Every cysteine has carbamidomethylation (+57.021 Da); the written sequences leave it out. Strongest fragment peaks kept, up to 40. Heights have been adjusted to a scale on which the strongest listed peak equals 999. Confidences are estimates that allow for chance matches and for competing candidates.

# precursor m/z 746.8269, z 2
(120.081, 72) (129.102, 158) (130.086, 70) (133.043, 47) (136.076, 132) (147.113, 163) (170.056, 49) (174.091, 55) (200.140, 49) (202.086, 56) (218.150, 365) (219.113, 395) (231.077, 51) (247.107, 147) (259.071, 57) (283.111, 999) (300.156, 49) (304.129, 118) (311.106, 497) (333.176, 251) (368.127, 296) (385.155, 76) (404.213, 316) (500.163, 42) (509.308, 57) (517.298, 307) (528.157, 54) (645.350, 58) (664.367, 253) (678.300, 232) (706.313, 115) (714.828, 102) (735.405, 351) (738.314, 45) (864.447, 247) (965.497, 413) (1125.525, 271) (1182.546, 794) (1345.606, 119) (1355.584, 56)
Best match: M[+15.9949]YGCTEAFLADAK (0.99)
Error: +1.2 ppm | Intensity explained: 89% | Bond coverage: 12 of 12 | Measured neutral mass: 1491.639 Da | Order not fixed by the main ion series: none
Interpreted peaks:
(120.081, 72)[imm F] (129.102, 158)[y1-H2O+] (130.086, 70)[y1-NH3+] (133.043, 47)[imm C(cam)] (136.076, 132)[imm Y] (147.113, 163)[y1+] (170.056, 49)[n/a] (174.091, 55)[n/a] (200.140, 49)[y2-H2O+] (202.086, 56)[n/a] (218.150, 365)[y2+] (219.113, 395)[internal AF] (231.077, 51)[n/a] (247.107, 147)[b2-CH4SO+] (259.071, 57)[n/a] (283.111, 999)[a2+] (300.156, 49)[internal LAD] (304.129, 118)[b3-CH4SO+] (311.106, 497)[b2+] (333.176, 251)[y3+] (368.127, 296)[b3+] (385.155, 76)[n/a] (404.213, 316)[y4+] (500.163, 42)[a4+] (509.308, 57)[n/a] (517.298, 307)[y5+] (528.157, 54)[b4+] (645.350, 58)[n/a] (664.367, 253)[y6+] (678.300, 232)[n/a] (706.313, 115)[n/a] (714.828, 102)[precursor-CH4SO++] (735.405, 351)[y7+] (738.314, 45)[precursor-NH3++] (864.447, 247)[y8+] (965.497, 413)[y9+] (1125.525, 271)[y10+] (1182.546, 794)[y11+] (1345.606, 119)[y12+] (1355.584, 56)[n/a]

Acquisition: organism=Homo sapiens. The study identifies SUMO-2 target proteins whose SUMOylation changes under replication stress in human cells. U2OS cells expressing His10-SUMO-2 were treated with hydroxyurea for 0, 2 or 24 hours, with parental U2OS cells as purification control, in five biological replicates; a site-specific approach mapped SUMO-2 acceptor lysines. Recorded for this sample: strain: U2OS; treatment: hydroxyurea; time: 2 h; extract: His10-SUMO-2 conjugate purification (denaturing). For digestion, trypsin was used. Fragmentation mode: HCD.